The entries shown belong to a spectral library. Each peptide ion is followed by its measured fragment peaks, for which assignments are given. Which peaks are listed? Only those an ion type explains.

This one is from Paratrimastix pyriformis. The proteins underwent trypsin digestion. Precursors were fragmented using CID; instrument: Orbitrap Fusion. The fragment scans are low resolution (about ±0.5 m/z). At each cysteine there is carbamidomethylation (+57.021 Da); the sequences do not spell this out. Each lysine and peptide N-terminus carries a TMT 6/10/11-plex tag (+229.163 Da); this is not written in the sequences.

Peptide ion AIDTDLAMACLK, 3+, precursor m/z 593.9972
325.35	15	y3²⁺
360.96	14	y4²⁺
376.33	100	y1
377.40	16	y1 13C
426.43	13	y5²⁺
429.90	9	b6²⁺
461.98	6	y6²⁺
465.40	43	b7²⁺
489.34	42	y2
490.39	12	y2 13C
530.92	66	b8²⁺
566.25	70	b9²⁺
631.37	3	y3-H2O
646.57	38	b10²⁺
649.35	54	y3
650.31	18	y3 13C
693.92	2	b11-H2O²⁺
703.19	48	b11²⁺
720.41	20	y4
721.45	7	y4 13C
745.46	6	b5
746.42	3	b5 13C
851.47	6	y5
852.48	3	y5 13C
858.54	7	b6
859.63	2	b6 13C
929.60	26	b7
930.61	15	b7 13C
1060.64	7	b8
1061.62	5	b8 13C
1131.72	6	b9
1132.77	5	b9 13C
Certainty: 0.99

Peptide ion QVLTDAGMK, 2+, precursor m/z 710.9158
330.35	9	a1
358.31	33	b1
376.31	14	y1
429.33	7	a2
457.27	27	b2
507.45	7	y2
564.34	18	y3
570.34	25	b3
635.43	100	y4
671.48	14	b4
702.01	64	p-H2O²⁺
786.41	88	b5
851.49	33	y6
857.51	11	b6
914.53	8	b7
964.65	38	y7
1045.54	10	b8
1063.66	31	y8
Certainty: 0.99

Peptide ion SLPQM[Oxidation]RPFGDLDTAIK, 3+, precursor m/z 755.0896
376.41	27	y1
430.31	25	b2
661.36	63	y4
662.31	22	y4 13C
688.03	100	b10²⁺
889.46	62	y6
890.65	34	y6 13C
Certainty: 0.99